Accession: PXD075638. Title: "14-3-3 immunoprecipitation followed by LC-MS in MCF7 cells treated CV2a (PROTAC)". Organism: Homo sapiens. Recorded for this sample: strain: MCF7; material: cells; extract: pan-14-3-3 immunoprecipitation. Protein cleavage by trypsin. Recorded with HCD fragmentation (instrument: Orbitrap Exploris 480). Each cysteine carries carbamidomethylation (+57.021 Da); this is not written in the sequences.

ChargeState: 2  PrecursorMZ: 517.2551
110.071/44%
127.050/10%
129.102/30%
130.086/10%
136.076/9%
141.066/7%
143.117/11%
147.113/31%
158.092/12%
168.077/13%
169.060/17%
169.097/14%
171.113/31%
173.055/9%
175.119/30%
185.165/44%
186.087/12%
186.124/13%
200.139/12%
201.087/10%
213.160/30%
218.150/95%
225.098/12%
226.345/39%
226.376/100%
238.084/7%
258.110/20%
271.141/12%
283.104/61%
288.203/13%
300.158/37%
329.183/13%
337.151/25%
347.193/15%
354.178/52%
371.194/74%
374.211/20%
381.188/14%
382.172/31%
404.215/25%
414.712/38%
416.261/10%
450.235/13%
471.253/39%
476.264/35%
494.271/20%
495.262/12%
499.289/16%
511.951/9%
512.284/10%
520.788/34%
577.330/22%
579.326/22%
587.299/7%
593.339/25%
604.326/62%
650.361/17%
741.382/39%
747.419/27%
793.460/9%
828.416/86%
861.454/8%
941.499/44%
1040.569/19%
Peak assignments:
mz,ion
175.119,y1 +R
288.203,y2 +L
416.261,y3 +Q
579.326,y4 +Y
650.361,y5 +A
747.419,y6 +P
374.211,y6^2+
861.454,y8 +GG
173.055,b2 +N[Deamidated]G
158.092,y1-NH3
136.076,imm. Y
Interpretation: N[Deamidated]GGGPAYQLR
ID confidence: 0.90
Chemical formula: C44H68N14O15; Precursor mass error: -3.1 ppm; Protein match: Pleckstrin homology domain-containing family A member 6 (PLEKHA6, Q9Y2H5); Residues: 398-407; Order not fixed by the main ion series: N1-G2